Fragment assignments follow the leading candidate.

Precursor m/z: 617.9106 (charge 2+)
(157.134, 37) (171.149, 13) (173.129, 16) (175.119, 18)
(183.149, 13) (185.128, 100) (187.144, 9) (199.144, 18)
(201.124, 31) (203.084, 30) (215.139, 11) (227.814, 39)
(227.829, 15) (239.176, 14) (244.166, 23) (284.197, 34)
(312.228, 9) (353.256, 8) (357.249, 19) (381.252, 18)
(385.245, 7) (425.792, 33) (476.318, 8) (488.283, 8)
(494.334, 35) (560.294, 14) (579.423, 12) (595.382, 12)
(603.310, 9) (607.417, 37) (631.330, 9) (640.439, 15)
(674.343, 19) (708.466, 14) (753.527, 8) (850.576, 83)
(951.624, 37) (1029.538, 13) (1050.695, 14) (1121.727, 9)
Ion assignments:
244.166: y2 +PK
357.249: y3 +L
640.439: y6 +GLI
753.527: y7 +L
850.576: y8 +P
425.792: y8++
951.624: y9 +T
476.318: y9++
1050.695: y10 +V
1121.727: y11 +A
185.128: b2 +IA
284.197: b3 +V
385.245: b4 +T
595.382: b6 +PL
157.134: a2
173.129: int VT-CO
201.124: int VT
381.252: int PLGL
494.334: int PLGLI
607.417: int PLGLIL
Assignment: IAVTPLGLILPK, 99%
Chemical formula: C60H107N13O14
Monoisotopic mass: 1233.8060 Da
Explained intensity: 66%
Neutral mass: 1233.807 Da
Order taken from the database: G7-I9, P11-K12

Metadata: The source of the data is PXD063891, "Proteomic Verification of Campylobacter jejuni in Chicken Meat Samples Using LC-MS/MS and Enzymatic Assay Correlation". Sample conditions: material: bacterial colonies isolated from retail chicken meat; medium: selective agar, microaerobic, 37 °C; extract: whole-cell lysate, in-gel trypsin digest. The proteins were cleaved with trypsin. The spectra were recorded on Orbitrap Exploris 240.